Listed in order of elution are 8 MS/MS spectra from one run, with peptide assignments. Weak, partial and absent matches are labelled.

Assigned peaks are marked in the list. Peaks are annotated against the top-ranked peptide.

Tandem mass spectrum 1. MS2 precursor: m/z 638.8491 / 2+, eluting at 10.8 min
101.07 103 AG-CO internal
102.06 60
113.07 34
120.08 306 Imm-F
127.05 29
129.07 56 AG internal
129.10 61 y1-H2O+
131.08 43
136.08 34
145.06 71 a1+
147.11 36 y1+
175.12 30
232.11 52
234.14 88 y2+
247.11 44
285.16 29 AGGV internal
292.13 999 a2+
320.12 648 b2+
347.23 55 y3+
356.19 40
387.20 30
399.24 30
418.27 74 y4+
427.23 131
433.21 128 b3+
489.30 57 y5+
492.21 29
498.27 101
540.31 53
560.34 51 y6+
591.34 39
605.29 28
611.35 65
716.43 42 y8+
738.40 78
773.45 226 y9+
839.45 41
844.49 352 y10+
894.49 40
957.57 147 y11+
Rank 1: (+57.02)-DFIAGGVAAAISK
Certainty: medium
Other possibilities: n/a

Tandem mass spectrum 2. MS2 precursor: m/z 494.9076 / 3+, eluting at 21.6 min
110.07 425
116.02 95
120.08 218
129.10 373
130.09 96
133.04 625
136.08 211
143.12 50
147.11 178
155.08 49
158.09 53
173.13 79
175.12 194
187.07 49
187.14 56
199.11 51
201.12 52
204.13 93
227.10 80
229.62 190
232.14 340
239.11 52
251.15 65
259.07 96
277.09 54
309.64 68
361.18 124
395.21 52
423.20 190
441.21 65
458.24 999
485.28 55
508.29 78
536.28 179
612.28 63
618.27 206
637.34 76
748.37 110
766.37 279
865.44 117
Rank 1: no confident match

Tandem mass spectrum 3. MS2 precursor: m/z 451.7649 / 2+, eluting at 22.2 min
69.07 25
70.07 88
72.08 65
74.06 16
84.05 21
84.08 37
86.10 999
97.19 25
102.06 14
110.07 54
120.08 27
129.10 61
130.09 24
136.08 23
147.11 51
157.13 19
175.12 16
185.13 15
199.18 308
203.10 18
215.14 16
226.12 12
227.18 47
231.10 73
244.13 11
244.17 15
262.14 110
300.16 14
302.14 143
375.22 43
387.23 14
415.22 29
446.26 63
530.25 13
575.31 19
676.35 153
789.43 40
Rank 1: unidentified

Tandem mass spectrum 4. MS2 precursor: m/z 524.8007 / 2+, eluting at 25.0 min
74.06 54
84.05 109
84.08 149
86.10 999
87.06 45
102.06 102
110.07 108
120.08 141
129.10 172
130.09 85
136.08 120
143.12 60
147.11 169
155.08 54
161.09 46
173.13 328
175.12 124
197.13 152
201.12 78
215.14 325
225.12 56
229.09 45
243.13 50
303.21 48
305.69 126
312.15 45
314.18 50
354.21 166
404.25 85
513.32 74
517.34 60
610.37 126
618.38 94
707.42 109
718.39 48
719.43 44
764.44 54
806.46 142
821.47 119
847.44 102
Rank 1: unidentified

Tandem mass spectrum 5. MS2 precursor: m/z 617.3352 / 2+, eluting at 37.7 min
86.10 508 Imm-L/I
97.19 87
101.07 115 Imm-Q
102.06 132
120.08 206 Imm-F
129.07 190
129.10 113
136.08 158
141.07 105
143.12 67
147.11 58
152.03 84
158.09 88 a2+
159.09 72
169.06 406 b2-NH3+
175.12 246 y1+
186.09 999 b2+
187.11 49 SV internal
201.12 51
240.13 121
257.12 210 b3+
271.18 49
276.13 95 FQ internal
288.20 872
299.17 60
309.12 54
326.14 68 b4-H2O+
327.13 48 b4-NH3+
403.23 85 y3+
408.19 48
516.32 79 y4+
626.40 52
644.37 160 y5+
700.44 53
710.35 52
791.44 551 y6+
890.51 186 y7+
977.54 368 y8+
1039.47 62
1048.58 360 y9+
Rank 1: GQASVFQLD(+14.02)VR
Certainty: very low
Other possibilities: GQASVFQLDVR(+14.02) (very low)
The fragments leave the site open.

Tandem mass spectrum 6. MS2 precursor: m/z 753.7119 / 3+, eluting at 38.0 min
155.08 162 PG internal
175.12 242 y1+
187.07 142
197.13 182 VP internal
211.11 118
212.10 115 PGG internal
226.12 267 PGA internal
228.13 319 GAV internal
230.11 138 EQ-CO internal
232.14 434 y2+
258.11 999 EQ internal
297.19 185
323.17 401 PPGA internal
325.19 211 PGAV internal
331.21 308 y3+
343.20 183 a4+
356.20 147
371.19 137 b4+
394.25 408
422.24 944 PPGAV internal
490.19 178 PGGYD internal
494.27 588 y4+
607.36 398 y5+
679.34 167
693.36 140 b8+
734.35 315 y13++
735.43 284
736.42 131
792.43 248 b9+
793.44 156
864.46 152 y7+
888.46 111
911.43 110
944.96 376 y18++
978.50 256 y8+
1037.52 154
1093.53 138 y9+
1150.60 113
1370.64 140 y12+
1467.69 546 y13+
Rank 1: AGE(+14.02)VPPGAVPGGYDNEQLYVGR
Certainty: very low
Other possibilities: n/a

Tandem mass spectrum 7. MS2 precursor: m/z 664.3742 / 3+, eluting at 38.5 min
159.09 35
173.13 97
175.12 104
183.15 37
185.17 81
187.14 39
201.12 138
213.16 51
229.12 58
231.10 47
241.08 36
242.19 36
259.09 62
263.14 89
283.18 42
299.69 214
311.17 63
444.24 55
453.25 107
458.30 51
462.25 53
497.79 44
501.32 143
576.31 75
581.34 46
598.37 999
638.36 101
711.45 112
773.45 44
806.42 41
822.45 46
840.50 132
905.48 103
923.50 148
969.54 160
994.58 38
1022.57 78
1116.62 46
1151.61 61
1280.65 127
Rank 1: not identified

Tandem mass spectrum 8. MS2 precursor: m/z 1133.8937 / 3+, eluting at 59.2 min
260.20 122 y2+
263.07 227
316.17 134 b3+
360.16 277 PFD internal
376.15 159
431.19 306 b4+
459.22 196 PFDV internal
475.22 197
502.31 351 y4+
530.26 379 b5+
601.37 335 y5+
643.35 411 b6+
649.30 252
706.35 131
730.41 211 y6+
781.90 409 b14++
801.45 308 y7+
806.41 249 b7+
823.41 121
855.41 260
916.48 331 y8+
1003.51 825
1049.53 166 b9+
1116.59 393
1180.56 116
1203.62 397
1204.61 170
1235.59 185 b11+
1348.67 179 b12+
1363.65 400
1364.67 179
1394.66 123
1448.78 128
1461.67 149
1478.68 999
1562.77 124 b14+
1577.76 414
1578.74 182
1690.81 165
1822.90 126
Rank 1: APFDVLYKDGEIVDMLVDC(+57.02)SLTDAEVNQLK at M+2
Certainty: high
Other possibilities: n/a
Calculated mass: 3396.6469 Da | Bond coverage: 15 of 29

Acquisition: enzyme=trypsin. Instrument | Q Exactive HF.